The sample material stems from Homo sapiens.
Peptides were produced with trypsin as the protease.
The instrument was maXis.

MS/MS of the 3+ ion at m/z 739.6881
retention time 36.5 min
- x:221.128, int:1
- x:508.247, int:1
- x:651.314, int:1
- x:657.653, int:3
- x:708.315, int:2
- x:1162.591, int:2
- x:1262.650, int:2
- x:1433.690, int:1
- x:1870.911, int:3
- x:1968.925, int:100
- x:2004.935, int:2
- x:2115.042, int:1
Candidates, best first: unknown
Observed mass: 2216.042 Da